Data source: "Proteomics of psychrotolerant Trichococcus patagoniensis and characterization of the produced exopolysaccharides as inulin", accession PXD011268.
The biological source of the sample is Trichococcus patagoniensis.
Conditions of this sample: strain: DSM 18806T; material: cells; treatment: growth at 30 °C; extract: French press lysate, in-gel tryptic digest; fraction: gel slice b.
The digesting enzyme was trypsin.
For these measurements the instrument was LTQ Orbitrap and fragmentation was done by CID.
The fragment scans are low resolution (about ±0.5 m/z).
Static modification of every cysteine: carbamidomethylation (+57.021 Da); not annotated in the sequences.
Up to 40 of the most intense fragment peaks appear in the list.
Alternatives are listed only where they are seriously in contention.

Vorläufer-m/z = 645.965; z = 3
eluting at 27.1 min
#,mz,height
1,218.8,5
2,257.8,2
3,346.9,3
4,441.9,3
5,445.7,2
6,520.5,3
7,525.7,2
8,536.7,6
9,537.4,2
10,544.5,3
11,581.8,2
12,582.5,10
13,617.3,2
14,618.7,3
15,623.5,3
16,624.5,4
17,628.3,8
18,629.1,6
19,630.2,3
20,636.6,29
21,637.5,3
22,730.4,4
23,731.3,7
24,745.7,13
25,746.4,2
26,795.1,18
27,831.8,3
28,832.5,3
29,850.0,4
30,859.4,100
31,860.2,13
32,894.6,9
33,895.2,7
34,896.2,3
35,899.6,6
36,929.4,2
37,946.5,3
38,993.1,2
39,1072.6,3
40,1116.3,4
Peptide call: FAGAVDTFSVEAM(ox)M(ox)KDGK, probability 90%
Mods: oxidation on M13 and oxidation on M14
Bonds covered: 5 of 17
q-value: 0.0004
Species: Trichococcus patagoniensis
Measured neutral mass: 1934.873 Da
Ions assigned: y9(2+) = 520.5 | y13(2+) = 745.7 | y16(2+) = 859.4 | y17(2+) = 894.6 | b2 = 218.8 | b4 = 346.9 | y14(2+) or y7-NH3 = 795.1